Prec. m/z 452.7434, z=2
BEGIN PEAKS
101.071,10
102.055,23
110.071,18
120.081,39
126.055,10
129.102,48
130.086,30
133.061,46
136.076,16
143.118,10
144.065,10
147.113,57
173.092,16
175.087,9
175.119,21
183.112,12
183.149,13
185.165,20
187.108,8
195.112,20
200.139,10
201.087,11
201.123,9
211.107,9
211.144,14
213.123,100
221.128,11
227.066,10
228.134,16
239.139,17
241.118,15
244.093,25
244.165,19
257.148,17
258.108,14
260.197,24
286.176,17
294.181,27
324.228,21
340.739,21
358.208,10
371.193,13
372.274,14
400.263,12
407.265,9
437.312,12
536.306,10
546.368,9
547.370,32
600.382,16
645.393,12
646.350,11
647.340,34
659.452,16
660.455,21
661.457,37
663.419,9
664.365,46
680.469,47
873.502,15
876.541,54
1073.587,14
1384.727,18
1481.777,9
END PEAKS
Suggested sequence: (+26.02)-DVQEIFK [0.80]
Assignments: 101.071 = Imm-Q | 102.055 = Imm-E | 120.081 = Imm-F | 129.102 = y1-H2O | 130.086 = y1-NH3 | 147.113 = y1 | 213.123 = a2 | 241.118 = b2 | 294.181 = y2 | 371.193 = int. QEI | 407.265 = y3 | 536.306 = y4 | 646.350 = y5-H2O | 647.340 = y5-NH3 | 664.365 = y5

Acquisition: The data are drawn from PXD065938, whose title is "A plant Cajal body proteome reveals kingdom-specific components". Source species: Nicotiana benthamiana. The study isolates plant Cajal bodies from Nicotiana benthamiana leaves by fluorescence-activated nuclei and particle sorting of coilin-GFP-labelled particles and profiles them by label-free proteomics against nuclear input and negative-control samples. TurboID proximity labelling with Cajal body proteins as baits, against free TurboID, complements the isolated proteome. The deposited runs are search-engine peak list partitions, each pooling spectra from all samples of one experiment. Protease used: trypsin. The peak lists were processed by MaxQuant, which moves fragments of known charge to their 1+ m/z.